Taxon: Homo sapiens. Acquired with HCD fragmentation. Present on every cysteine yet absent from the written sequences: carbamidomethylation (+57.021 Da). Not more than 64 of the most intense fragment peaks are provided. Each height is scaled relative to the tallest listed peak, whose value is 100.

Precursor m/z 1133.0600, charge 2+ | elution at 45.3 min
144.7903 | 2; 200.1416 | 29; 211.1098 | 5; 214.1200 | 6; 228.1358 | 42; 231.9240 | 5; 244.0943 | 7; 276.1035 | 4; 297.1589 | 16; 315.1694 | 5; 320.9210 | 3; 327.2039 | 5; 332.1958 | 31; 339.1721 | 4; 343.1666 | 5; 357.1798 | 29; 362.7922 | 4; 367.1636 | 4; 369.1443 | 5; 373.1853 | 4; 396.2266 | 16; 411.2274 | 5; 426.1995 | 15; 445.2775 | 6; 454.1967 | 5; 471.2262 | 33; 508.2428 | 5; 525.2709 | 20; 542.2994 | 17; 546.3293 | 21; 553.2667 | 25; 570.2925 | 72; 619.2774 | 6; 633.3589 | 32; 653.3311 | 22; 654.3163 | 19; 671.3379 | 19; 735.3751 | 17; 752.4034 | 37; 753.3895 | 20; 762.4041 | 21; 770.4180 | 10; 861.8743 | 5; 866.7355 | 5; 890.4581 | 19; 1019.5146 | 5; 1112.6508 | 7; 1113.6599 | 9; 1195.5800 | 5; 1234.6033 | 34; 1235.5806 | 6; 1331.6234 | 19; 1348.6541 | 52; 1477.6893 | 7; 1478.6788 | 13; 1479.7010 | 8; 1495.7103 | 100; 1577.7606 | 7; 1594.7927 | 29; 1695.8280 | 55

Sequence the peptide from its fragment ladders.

Precursor m/z = 1133.0600, charge = 2+, neutral mass = 2264.105 Da.

Start at 19.018 (water plus a proton) and follow the y series from the C-terminus:
y 332.1958: +313.1780 = residues left unassigned
y 445.2775: +113.0817 = L/I
y 546.3293: +101.0518 = T
y 633.3589: +87.0296 = S
y 762.4041: +129.0452 = E
y 890.4581: +128.0540 = Q
y 1019.5146: +129.0565 = E
y 1234.6033: +215.0887 = perhaps N + T, or Q + S (order unknown)
y 1348.6541: +114.0508 = N
y 1495.7103: +147.0562 = F
y 1594.7927: +99.0824 = V
y 1695.8280: +101.0353 = T
The last y ion falls 569.28 short of MH+, which corresponds to residues left unassigned

The b series goes from the N-terminus, and its starting value is a proton (1.007):
b2 228.1358: +227.1285 = perhaps A + R, or L/I + N, or Q + V (order unknown)
b3 357.1798: +129.0440 = E
b4 471.2262: +114.0464 = N
b5 570.2925: +99.0663 = V
b6 671.3379: +101.0454 = T
b7 770.4180: +99.0801 = V

These singly charged ions give only part of the sequence: (227.1285 Da)ENVTVFN(215.0887 Da)EQESTL(313.1780 Da). L stands for leucine or isoleucine, which have the same mass.

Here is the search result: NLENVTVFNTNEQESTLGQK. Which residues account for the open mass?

227.1285 Da is NL, whose residues add up to 227.127.
215.0887 Da is TN, whose residues add up to 215.091.
313.1780 Da is GQK, whose residues add up to 313.175.
Whole peptide: calculated 2264.092 Da, measured 2264.105.

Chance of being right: 0.99
Peak annotations: [(200.1416, "a2"), (211.1098, "b2-NH3"), (214.1200, "int. NV"), (228.1358, "b2"), (244.0943, "int. EN"), (315.1694, "y3-NH3"), (332.1958, "y3"), (339.1721, "b3-H2O"), (343.1666, "int. ENV"), (357.1798, "b3"), (445.2775, "y4"), (454.1967, "b4-NH3"), (471.2262, "b4"), (542.2994, "a5"), (546.3293, "y5"), (553.2667, "b5-NH3"), (570.2925, "b5"), (633.3589, "y6"), (653.3311, "b6-H2O"), (654.3163, "b6-NH3"), (671.3379, "b6"), (752.4034, "b7-H2O"), (753.3895, "b7-NH3"), (762.4041, "y7"), (770.4180, "b7"), (890.4581, "y8"), (1019.5146, "y9"), (1234.6033, "y11"), (1331.6234, "y12-NH3"), (1348.6541, "y12"), (1477.6893, "y13-H2O"), (1478.6788, "y13-NH3"), (1495.7103, "y13"), (1577.7606, "y14-NH3"), (1594.7927, "y14"), (1695.8280, "y15")]